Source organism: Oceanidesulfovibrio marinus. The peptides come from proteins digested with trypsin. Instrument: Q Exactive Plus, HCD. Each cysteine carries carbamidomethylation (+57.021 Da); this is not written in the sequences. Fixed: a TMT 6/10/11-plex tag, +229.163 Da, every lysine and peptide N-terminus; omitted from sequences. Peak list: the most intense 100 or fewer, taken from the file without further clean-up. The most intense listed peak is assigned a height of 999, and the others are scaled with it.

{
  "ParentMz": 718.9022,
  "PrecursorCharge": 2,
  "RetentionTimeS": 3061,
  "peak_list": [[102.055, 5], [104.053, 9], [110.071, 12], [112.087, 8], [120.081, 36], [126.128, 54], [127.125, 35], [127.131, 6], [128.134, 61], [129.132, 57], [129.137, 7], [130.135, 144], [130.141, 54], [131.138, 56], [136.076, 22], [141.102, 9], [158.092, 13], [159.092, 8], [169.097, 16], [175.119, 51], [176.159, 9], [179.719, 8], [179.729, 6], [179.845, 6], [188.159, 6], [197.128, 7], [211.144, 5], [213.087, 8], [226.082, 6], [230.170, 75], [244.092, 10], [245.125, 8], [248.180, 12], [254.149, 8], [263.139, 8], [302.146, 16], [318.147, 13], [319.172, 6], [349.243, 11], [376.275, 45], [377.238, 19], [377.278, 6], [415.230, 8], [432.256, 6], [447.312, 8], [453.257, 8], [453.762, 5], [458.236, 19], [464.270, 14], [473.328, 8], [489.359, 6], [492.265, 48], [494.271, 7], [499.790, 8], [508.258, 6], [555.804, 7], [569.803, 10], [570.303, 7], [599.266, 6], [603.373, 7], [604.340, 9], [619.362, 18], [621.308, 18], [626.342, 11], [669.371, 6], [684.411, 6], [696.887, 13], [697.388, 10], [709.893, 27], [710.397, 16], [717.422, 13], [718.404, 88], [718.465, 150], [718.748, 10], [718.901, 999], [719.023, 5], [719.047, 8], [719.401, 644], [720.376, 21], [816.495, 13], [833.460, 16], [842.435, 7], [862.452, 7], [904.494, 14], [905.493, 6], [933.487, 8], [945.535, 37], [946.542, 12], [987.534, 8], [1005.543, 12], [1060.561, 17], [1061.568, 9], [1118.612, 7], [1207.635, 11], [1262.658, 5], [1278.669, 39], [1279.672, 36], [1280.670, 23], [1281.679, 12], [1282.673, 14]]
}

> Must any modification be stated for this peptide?
None.

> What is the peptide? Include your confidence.
  FDEVLATLGSR (0.99)

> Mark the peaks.
102.055 → E immonium
112.087 → R-NH3 immonium
120.081 → F immonium
126.128 → reporter
127.125 → reporter
127.131 → reporter
128.134 → reporter
129.132 → reporter
129.137 → reporter
130.135 → reporter
130.141 → reporter
131.138 → reporter
158.092 → y1-NH3
175.119 → y1
230.170 → tag ion
245.125 → y2-NH3
302.146 → y3-NH3
319.172 → y3
349.243 → a1
377.238 → b1
415.230 → y4-NH3
432.256 → y4
464.270 → a2
492.265 → b2
604.340 → y6
621.308 → b3
709.893 → prec-H2O++
710.397 → prec-H2O++ iso1
718.901 → prec++
719.401 → prec++ iso1
816.495 → y8
833.460 → b5
904.494 → b6
905.493 → b6 iso1
945.535 → y9
946.542 → y9 iso1
987.534 → b7-H2O
1005.543 → b7
1060.561 → y10
1061.568 → y10 iso1